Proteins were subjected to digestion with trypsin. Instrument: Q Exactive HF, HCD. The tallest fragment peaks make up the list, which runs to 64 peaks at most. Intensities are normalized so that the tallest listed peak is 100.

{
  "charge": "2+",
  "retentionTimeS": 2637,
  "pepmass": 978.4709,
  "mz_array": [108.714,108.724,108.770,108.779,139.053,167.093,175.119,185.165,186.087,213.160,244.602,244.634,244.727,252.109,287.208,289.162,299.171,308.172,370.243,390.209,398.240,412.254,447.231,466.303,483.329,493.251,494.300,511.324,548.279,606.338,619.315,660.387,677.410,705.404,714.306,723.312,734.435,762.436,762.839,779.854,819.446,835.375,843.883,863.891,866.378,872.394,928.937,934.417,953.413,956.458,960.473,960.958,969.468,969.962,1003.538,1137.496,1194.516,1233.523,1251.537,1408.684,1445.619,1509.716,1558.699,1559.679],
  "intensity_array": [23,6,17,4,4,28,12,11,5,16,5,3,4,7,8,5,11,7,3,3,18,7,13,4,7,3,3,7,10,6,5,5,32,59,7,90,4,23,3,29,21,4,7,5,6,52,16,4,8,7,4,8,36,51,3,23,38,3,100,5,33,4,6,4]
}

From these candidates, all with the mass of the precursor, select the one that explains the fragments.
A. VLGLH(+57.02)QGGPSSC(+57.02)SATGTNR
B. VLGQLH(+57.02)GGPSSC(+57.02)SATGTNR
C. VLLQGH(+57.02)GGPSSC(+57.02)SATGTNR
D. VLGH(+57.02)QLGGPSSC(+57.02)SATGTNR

VLGQLH(+57.02)GGPSSC(+57.02)SATGTNR, choice B. In terms of matched b and y ions, the counts are 21 for A, 25 for B, 23 for C and 21 for D.

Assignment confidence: 90%
Explained peaks:
1251.54  y_13
723.31  y_14++
705.40  b_6
872.39  y_17++
969.96  prec-NH3++
1194.52  y_12
969.47  prec-H2O++
1445.62  y_14
677.41  a_6
779.85  y_15++
1137.50  y_11
819.45  b_8
398.24  b_4
928.94  y_18++
213.16  b_2
447.23  y_4
175.12  y_1
299.17  internal LGQ
185.17  a_2
548.28  y_5
953.41  y_9
308.17  internal LH(+57.02)
511.32  b_5
412.25  internal LGQL
843.88  y_16++
252.11  internal H(+57.02)G
483.33  a_5
714.31  y_14-H2O++
866.38  y_8
1558.70  y_15
619.32  y_6
186.09  internal GQ
289.16  y_2
1509.72  b_15
835.38  y_16-NH3++
493.25  internal GQLH(+57.02)
1233.52  y_13-H2O
370.24  a_4
494.30  b_5-NH3
390.21  y_3
1003.54  b_10